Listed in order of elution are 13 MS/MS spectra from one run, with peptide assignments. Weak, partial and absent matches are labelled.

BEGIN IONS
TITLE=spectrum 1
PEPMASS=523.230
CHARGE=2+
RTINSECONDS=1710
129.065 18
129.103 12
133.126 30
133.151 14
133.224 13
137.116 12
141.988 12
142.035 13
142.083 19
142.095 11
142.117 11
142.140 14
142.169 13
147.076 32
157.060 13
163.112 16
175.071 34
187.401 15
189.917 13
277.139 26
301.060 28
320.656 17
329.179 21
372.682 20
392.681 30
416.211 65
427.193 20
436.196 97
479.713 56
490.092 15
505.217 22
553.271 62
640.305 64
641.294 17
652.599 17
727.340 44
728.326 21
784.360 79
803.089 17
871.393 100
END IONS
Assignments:
ion	m/z
y3	329.18
y4	416.21
y5	553.27
y5^2	277.14
y6	640.31
y6^2	320.66
y7	727.34
y8	784.36
y8^2	392.68
y9	871.39
y9^2	436.20
y10^2	479.71
b2	175.07
y9-18^2	427.19
b2-18	157.06
a2	147.08
Proposed peptides:
  SSSGSSHSGSR(+10)	0.99
Chemical formula: C31[13C]6H62N12[15N]4O19
Bonds covered: 8 of 10
Protein match: Zinc finger Ran-binding domain-containing protein 2 (ZRANB2, O95218)
Species: Homo sapiens
Residues the ladder does not order: G9-R11

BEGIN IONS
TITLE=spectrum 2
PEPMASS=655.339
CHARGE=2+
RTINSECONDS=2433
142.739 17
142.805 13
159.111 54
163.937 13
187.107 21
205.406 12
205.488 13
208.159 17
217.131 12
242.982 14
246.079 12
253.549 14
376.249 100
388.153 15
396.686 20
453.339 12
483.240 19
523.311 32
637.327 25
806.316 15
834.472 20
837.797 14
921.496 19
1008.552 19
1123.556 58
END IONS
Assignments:
ion	m/z
y7	834.47
y8	921.50
y9	1008.55
y10	1123.56
b2	187.11
a2	159.11
Proposed peptides:
  SVDSSGETTYK(+4)K(+4)	0.80
  another sequence or form	0.20

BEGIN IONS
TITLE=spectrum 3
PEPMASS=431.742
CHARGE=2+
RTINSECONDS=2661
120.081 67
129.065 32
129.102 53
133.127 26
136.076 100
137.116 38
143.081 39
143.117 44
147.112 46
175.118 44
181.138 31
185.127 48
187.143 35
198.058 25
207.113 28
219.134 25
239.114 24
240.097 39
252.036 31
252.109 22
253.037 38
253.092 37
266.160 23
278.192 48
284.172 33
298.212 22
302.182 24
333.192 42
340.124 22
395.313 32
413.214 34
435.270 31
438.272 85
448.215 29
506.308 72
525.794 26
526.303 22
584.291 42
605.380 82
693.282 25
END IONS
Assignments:
ion	m/z
y1	185.13
y2	298.21
y3	435.27
y4	506.31
y5	605.38
b2-18	240.10
Proposed peptides:
  EQVAHIR(+10)	0.99
Chemical formula: C30[13C]6H61N9[15N]4O11
Bonds covered: 5 of 6
Protein match: Serine/threonine-protein kinase 38-like (STK38L, Q9Y2H1)
Species: Homo sapiens
Residues the ladder does not order: E1-Q2

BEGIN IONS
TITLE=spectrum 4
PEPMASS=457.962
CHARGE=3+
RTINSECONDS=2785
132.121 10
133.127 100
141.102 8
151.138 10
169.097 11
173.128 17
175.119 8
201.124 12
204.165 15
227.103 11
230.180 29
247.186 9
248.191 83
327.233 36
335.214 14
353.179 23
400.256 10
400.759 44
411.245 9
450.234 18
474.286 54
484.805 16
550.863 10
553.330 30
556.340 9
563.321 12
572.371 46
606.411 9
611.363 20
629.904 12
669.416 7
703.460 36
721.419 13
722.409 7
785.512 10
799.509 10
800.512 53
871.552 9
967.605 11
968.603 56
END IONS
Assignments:
ion	m/z
y1	151.14
y2	248.19
y3^2	173.13
y4	474.29
y5	606.41
y11^2	629.90
y1-18	133.13
y2-18	230.18
y3-18	327.23
Proposed peptides:
  IQTPPPK(+4)K(+4)EPPK(+4)	0.95
Chemical formula: C63H94[2H]12N16O17
Bonds covered: 6 of 11
Protein match: Protein PRRC2A (PRRC2A, P48634)
Species: Homo sapiens
Residues the ladder does not order: Q2-K7

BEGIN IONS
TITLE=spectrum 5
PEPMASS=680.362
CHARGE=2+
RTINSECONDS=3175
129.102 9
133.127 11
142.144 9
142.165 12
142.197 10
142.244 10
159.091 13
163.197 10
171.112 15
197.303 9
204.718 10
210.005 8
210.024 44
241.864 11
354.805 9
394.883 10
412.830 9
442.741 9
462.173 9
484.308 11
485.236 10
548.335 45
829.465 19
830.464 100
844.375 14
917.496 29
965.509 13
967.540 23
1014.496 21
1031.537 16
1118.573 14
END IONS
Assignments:
ion	m/z
y5	548.34
y8	830.46
y9	917.50
y10	1031.54
y11	1118.57
b2	171.11
y1-18	133.13
Proposed peptides:
  LGASNSPGQPNSVK(+4)	0.90
Chemical formula: C56H90[2H]4N18O21
Bonds covered: 6 of 13
Protein match: RNA-binding protein 25 (RBM25, P49756)
Species: Homo sapiens
Residues the ladder does not order: L1-G2, P7-Q9, P10-K14

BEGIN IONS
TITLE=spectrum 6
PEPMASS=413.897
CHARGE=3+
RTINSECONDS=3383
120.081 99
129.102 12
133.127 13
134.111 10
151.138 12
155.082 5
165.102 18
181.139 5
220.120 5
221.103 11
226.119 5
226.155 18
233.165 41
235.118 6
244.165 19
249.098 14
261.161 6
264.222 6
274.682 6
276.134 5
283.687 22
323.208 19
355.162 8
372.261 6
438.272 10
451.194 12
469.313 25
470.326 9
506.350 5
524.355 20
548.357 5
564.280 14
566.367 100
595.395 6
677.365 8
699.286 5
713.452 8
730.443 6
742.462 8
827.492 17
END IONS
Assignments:
ion	m/z
y1	151.14
y2	264.22
y4	506.35
y6	730.44
y7	827.49
b2	276.13
y1-18	133.13
y1-17	134.11
int PSHE	451.19
int PSHEL	564.28
int PSHELL	677.37
immonium F	120.08
Proposed peptides:
  FQHPSHELLK(+4)	0.90
Chemical formula: C57H82[2H]4N16O15
Bonds covered: 6 of 9
Residues the ladder does not order: F1-Q2, S5-H6, E7-L8

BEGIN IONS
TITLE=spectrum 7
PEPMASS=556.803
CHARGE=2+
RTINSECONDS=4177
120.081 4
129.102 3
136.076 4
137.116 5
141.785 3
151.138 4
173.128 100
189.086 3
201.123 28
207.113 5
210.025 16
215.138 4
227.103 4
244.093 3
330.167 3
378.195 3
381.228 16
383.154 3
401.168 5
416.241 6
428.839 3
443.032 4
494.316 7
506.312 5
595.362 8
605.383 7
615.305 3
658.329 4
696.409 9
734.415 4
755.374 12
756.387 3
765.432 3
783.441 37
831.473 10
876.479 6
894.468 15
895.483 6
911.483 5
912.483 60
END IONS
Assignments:
ion	m/z
y1	151.14
y3	381.23
y4	494.32
y5	595.36
y6	696.41
y7	783.44
y8	912.48
b2	201.12
b3	330.17
y7-18	765.43
y8-18	894.47
a2	173.13
int ST	189.09
int TL	215.14
Proposed peptides:
  SLESTTLTEK(+4)	0.99
Chemical formula: C46H77[2H]4N11O20
Bonds covered: 7 of 9
Protein match: Cysteine and glycine-rich protein 2 (CSRP2, Q16527)
Species: Homo sapiens
Residues the ladder does not order: S1-L2, T8-E9

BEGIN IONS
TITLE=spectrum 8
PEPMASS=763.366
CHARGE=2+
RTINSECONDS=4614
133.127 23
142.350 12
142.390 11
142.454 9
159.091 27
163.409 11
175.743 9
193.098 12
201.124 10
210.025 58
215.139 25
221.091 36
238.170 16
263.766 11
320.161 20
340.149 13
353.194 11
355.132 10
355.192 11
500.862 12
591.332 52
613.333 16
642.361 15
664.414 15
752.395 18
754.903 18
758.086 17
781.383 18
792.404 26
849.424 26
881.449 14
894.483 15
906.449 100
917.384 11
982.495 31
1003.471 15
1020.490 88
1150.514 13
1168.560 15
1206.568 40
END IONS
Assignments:
ion	m/z
y5	591.33
y7	792.40
y8	849.42
y9	906.45
y10	1020.49
y11	1206.57
b2	221.09
b3	320.16
y10-17	1003.47
b9-18	917.38
a2	193.10
immonium W	159.09
Proposed peptides:
  GYVWNGGSNPQANR(+6)	0.99
Chemical formula: C59[13C]6H94N22O21
Bonds covered: 7 of 13
Protein match: Serine/threonine-protein kinase RIO1 (RIOK1, Q9BRS2)
Species: Homo sapiens
Residues the ladder does not order: G1-Y2, S8-N9, P10-R14

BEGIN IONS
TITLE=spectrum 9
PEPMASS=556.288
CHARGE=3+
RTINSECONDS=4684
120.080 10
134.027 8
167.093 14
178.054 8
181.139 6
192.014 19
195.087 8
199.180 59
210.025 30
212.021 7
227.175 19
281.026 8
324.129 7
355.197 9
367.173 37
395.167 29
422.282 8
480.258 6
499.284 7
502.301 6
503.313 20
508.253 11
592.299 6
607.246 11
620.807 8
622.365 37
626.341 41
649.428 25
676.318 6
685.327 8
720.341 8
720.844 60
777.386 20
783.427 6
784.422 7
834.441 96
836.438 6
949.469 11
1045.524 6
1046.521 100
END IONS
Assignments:
ion	m/z
y1	181.14
y3	422.28
y5	622.37
y7	834.44
y8	949.47
y9	1046.52
y10^2	592.30
y11^2	620.81
y12^2	685.33
y13^2	720.84
y14^2	777.39
b2	227.18
y12-18^2	676.32
a2	199.18
int GH-28	167.09
int GH	195.09
int EGH	324.13
int AEGH	395.17
Proposed peptides:
  LLAEGHPDPDAELQR(+6)	0.99
Chemical formula: C65[13C]6H113N21O25
Bonds covered: 11 of 14
Protein match: RNA-binding protein 25 (RBM25, P49756)
Species: Homo sapiens
Residues the ladder does not order: P9-D10, A11-E12, L13-Q14

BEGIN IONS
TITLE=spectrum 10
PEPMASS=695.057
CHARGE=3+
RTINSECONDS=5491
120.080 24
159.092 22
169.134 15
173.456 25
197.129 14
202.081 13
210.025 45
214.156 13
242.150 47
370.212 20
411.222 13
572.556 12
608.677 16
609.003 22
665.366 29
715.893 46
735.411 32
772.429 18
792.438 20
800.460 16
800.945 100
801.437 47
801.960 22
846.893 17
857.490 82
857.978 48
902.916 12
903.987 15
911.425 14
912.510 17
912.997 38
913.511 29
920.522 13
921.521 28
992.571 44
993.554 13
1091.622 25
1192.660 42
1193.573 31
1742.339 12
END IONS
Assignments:
ion	m/z
y3	411.22
y6	735.41
y11	1192.66
y12^2	665.37
y13^2	715.89
y14^2	772.43
y15^2	800.95
y16^2	857.49
y17^2	921.52
b3	242.15
b4	370.21
b10	992.57
b11	1091.62
y15-17^2	792.44
y17-18^2	912.51
y17-17^2	913.00
a3	214.16
Proposed peptides:
  GAIQLGITHTVGSLSTK(+8)PER(+10)	0.99
Chemical formula: C77[13C]12H153N21[15N]6O29
Bonds covered: 11 of 19
Protein match: Phosphatidylinositol 4-phosphate 5-kinase type-1 alpha (PIP5K1A, Q99755)
Species: Homo sapiens
Residues the ladder does not order: G1-I3, G12-L14, S15-K17, P18-R20

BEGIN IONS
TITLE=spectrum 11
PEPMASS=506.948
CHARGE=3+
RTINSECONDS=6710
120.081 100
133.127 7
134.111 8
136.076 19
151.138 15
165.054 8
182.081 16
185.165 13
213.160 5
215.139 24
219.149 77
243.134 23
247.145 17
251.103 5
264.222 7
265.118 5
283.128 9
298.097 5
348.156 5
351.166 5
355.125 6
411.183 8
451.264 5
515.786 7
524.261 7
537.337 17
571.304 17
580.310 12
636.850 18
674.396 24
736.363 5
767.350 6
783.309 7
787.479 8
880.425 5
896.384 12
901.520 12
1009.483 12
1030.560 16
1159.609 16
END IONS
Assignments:
ion	m/z
y1	151.14
y2	264.22
y4	537.34
y5	674.40
y6	787.48
y7	901.52
y7^2	451.26
y8	1030.56
y8^2	515.79
y9	1159.61
y9^2	580.31
y10^2	636.85
b2	247.15
y1-18	133.13
y1-17	134.11
y9-18^2	571.30
a2	219.15
int VI-28	185.17
int VI	213.16
int IE-28	215.14
int IE	243.13
int HC(cam)	298.10
int LHC(cam)	411.18
int LHC(cam)I	524.26
immonium F	120.08
Proposed peptides:
  FVIEENLHC(cam)IIK(+4)	0.99
Chemical formula: C69H107[2H]4N17O19S
Bonds covered: 9 of 11
Protein match: Nuclear cap-binding protein subunit 1 (NCBP1, Q09161)
Species: Homo sapiens
Residues the ladder does not order: F1-V2, C9-I10

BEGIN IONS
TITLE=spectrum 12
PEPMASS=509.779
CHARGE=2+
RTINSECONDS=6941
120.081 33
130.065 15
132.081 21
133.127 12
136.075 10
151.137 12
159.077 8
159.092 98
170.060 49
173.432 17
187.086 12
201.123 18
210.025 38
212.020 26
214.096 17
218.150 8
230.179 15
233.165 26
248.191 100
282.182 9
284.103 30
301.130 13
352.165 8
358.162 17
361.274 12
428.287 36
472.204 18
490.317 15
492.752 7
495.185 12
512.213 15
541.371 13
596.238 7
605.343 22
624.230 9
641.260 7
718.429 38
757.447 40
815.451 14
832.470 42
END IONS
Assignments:
ion	m/z
y1	151.14
y2	248.19
y3	361.27
y4	490.32
y5	605.34
y6	718.43
y7	832.47
b2	301.13
y1-18	133.13
y2-18	230.18
y7-17	815.45
b2-17	284.10
b4-17	512.21
b5-17	641.26
int LDE	358.16
int NLDE	472.20
immonium W	159.09
Proposed peptides:
  WNLDELPK(+4)	0.99
Chemical formula: C47H67[2H]4N11O14
Bonds covered: 7 of 7
Protein match: Probable ATP-dependent RNA helicase DDX5 (DDX5, P17844)
Species: Homo sapiens
Residues the ladder does not order: none

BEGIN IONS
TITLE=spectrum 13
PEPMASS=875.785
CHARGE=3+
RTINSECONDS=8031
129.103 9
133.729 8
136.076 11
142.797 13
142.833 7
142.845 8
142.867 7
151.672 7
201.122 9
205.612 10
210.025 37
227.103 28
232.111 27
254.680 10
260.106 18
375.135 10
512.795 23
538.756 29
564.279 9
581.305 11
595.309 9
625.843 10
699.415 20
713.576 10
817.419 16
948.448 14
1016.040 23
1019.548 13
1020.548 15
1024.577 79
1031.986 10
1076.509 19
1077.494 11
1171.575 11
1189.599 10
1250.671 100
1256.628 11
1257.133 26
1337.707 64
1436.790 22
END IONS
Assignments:
ion	m/z
y5	699.42
y8	1024.58
y8^2	512.80
y10	1250.67
y10^2	625.84
y11	1337.71
y12	1436.79
b2	260.11
b3	375.14
b5	564.28
b9	948.45
b10	1076.51
b10^2	538.76
b11	1189.60
b11^2	595.31
b11-18	1171.58
a2	232.11
int PE	227.10
immonium Y	136.08
Proposed peptides:
  C(cam)VDGK(+4)GPTEQLVSPEPEVYEILR(+6)	0.90
Chemical formula: C108[13C]6H179[2H]4N29O39S
Bonds covered: 10 of 22
Protein match: Protein phosphatase 1B (PPM1B, O75688)
Species: Homo sapiens
Residues the ladder does not order: C1-V2, G4-K5, G6-E9, P14-E15, P16-V18, Y19-R23

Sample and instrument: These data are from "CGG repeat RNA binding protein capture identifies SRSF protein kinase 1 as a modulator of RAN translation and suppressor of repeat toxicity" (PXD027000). Organism of origin: Homo sapiens. Experimental condition: strain: HEK293T; material: cells; extract: FLAG pull-down of PP7-tagged RNA. Cleavage enzyme: trypsin. Measured on Orbitrap Fusion (HCD).